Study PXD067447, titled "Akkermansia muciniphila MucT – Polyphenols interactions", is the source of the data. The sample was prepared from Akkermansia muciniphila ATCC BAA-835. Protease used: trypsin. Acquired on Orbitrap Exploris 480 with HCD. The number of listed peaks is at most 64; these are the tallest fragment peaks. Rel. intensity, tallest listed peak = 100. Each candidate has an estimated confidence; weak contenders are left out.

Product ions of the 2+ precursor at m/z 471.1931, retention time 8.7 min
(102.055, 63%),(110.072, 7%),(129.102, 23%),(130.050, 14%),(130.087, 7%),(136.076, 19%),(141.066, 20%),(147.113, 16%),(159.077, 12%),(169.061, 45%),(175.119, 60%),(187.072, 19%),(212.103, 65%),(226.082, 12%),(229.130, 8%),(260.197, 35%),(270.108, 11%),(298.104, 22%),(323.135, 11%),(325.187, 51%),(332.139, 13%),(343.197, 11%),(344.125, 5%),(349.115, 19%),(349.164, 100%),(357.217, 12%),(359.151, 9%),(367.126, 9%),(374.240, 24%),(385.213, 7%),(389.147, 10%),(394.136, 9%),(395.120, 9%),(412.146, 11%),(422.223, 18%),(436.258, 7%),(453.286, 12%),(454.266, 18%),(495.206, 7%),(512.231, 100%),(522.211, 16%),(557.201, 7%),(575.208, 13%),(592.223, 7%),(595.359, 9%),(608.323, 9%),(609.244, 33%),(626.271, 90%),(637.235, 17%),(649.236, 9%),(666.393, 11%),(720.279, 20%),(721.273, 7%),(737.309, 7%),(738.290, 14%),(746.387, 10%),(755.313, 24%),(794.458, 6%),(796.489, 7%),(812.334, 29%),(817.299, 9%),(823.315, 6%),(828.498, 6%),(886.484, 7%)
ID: EGENYC[+71.0371]R (90%)
Theoretical neutral mass: 940.3709 Da; Precursor error: +0.8 ppm; Share of listed intensity explained: 52%; Cleavages seen: 6 of 6; Taxon: Akkermansia muciniphila
Peak annotations:
y(2)	349.164
y(3)	512.231
y(4)	626.271
a(1)	102.055
y(1)	175.119
b(2)-H2O	169.061
y(4)-NH3	609.244
y(6)	812.334
y(5)	755.313
b(3)-H2O	298.104
Y immonium	136.076
b(2)	187.072
y(5)-NH3	738.290
b(5)-H2O	575.208
y(2)-NH3	332.139
a(2)	159.077
b(4)-H2O	412.146
y(3)-NH3	495.206
y(5)-H2O	737.309